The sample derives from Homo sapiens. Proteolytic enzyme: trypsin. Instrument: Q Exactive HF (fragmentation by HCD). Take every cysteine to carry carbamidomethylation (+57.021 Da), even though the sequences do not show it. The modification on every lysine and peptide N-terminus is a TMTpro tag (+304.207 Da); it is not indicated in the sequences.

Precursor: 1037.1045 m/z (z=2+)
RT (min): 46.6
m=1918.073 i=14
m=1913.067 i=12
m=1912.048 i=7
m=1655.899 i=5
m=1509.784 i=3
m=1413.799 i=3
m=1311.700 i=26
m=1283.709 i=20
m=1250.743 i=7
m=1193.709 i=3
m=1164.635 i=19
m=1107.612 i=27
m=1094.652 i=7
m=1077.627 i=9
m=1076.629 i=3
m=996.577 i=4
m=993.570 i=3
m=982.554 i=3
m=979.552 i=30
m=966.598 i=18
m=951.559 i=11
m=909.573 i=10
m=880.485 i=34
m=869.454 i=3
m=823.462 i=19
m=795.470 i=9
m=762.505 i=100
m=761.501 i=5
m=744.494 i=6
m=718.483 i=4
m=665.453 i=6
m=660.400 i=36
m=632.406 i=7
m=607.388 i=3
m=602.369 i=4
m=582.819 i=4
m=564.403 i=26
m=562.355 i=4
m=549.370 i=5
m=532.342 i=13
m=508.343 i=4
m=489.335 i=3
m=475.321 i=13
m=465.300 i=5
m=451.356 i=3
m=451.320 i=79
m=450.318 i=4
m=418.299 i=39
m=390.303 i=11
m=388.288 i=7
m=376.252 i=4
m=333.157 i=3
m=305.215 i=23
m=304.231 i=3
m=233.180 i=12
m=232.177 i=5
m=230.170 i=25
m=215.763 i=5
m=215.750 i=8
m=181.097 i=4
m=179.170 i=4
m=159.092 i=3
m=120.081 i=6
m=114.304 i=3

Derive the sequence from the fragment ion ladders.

The precursor ion (m/z 1037.1045, charge 2+) has a neutral mass of 2072.194 Da.

For the y series, read from the C-terminus and start from water plus a proton (19.018):
y1 451.320: +432.302 = K(+304.21)
y2 564.403: +113.083 = L/I
y3 665.453: +101.050 = T
y4 762.505: +97.052 = P
y5 909.573: +147.068 = F
y6 966.598: +57.025 = G
y7 1094.652: +128.054 = Q
y? 1250.743: +156.091 = a mass that would fit R, or G + V
y? 1413.799: +163.056 = Y
y? 1655.899: +242.100 = a mass that would fit N + Q
From the end of the y ladder to the whole peptide (MH+): 417.30 = L/I with the terminal +304.21

b ladder, read from the N-terminal end, beginning with a proton (1.007):
b1 418.299: +417.292 = L/I with the terminal +304.21
b2 475.321: +57.022 = G
b3 532.342: +57.021 = G
b4 660.400: +128.058 = Q
b5 823.462: +163.062 = Y
b6 880.485: +57.023 = G
b7 979.552: +99.067 = V
b8 1107.612: +128.060 = Q
b9 1164.635: +57.023 = G
b10 1311.700: +147.065 = F

Sequence matched: LGGQYGVQGFPTIK (theoretical mass 2072.192 Da). The masses do not tell L from I, so that choice is not read from the ladders.

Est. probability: 0.99
Labelled peaks: 762.505 y4, 451.320 y1, 418.299 b1, 660.400 b4, 880.485 b6, 979.552 b7, 1107.612 b8, 1311.700 b10, 564.403 y2, 305.215 cleaved tag, 1283.709 a10, 1164.635 b9, 823.462 b5, 966.598 y6, 475.321 b2, 532.342 b3, 390.303 a1, 951.559 a7, 909.573 y5, 1077.627 y7-NH3, 795.470 a5, 1094.652 y7, 1250.743 y9, 632.406 a4, 120.081 F immonium, 665.453 y3, 744.494 y4-H2O, 1655.899 y13, 1413.799 y10, 333.157 internal QGF